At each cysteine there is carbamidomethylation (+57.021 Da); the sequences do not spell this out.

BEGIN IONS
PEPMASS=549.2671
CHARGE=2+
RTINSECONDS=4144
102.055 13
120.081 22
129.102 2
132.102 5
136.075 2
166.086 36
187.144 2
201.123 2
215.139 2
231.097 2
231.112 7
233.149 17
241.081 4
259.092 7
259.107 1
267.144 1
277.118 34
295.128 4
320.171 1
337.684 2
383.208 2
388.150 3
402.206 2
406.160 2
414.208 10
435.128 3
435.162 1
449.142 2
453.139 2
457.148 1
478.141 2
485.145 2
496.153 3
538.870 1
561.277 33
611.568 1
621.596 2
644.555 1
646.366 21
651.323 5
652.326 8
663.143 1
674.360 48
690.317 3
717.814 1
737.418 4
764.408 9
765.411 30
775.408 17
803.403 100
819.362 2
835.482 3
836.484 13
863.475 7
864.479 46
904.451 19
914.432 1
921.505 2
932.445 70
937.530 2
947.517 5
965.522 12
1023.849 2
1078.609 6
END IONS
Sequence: ARADFIEEF - 98%
PTMs: none
Mass error: +0.7 ppm
Matched intensity: 66%
From protein: Transcriptional adapter 2-alpha (TADA2A, O75478)
Protein's organism: Homo sapiens
Observed mass: 1096.520 Da
Stretches of unproven order: A1-D4
Matched peaks: {"y1": 166.086, "y2": 295.128, "b4": 414.208, "b5": 561.277, "b6": 674.360, "b6^2+": 337.684, "b7": 803.403, "b7^2+": 402.206, "b8": 932.445, "y2-H2O": 277.118, "y3-H2O": 406.160, "b8-H2O": 914.432, "a6": 646.366, "a7": 775.408, "a8": 904.451, "EE-CO internal": 231.097, "EE-H2O internal": 241.081, "EE internal": 259.092, "imm. E": 102.055, "imm. F": 120.081}

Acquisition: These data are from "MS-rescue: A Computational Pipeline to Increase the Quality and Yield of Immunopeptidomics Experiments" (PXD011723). Organism(s): Homo sapiens. Sample conditions: strain: Jurkat; material: cells; health: T-cell acute lymphoblastic leukemia; treatment: lysis with Triton X-100; dose: 0.113% (w/v); detergent concentration: high relative to critical micelle concentration; extract: HLA class I immunoprecipitation (W6/32); fraction: pooled even fractions. There was no protease digestion in this experiment. The instrument was Orbitrap Fusion Lumos.